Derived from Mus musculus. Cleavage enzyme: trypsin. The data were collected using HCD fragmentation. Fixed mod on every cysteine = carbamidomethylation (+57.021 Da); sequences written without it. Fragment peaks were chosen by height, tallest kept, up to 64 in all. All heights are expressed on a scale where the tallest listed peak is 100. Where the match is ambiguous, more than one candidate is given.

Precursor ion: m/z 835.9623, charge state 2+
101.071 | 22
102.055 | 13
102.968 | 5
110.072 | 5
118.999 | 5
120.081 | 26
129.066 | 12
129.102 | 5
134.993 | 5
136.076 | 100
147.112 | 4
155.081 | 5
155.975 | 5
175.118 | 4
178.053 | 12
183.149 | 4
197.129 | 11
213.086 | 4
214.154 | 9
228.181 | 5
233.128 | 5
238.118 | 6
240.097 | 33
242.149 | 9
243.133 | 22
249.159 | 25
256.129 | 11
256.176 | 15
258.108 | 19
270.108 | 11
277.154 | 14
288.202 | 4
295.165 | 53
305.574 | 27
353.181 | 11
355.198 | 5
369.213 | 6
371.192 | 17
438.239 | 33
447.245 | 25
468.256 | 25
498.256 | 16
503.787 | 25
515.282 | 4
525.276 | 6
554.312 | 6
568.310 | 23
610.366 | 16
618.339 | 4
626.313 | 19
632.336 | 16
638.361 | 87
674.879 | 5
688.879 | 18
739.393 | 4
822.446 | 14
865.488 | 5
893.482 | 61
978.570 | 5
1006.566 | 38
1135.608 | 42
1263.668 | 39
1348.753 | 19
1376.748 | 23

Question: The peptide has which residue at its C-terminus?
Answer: L/I, that is, leucine or isoleucine.

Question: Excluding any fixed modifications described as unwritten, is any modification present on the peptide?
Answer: No modifications to list.

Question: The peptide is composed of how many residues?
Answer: 15 residues in total.

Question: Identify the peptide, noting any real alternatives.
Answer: RVPDGLPSALEQLYL
Confidence in the match: 0.99

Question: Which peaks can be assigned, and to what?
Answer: 136.076 [imm. Y], 638.361 [b6+], 893.482 [b9+], 295.165 [y2+], 1135.608 [b11+], 1263.668 [b12+], 1006.566 [b10+], 240.097 [EQ-H2O internal], 438.239 [b9-H2O++], 447.245 [b9++], 503.787 [b10++], 468.256 [b4+], 1376.748 [b13+], 568.310 [b11++], 101.071 [imm. Q], 243.133 [LE internal], 1348.753 [a13+], 258.108 [EQ internal], 626.313 [PSALEQ internal], 688.879 [b13++], 371.192 [LEQ internal], 610.366 [a6+], 498.256 [PSALE internal], 632.336 [b12++], 256.176 [b2+], 277.154 [y2-H2O+], 822.446 [b8+], 102.055 [imm. E], 197.129 [VP internal], 256.129 [PSA internal], 270.108 [PDG internal], 353.181 [LEQ-H2O internal], 214.154 [QL-CO internal], 242.149 [QL internal], 525.276 [b5+], 238.118 [PSA-H2O internal], 369.213 [LPSA internal], 978.570 [a10+], 355.198 [GLPS internal], 865.488 [a9+], 228.181 [a2+], 213.086 [PD internal]

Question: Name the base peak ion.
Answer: m/z: 136.076 | Ion: imm. Y | Description: the immonium ion of tyrosine

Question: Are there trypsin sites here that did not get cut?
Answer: 1 skipped, after R1.

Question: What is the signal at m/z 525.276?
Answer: At m/z 525.276 the ion is b5+, which denotes the first 5 residues (RVPDG), charge 1+.

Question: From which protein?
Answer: Fibromodulin (Fmod, P50608), residues 237 to 251.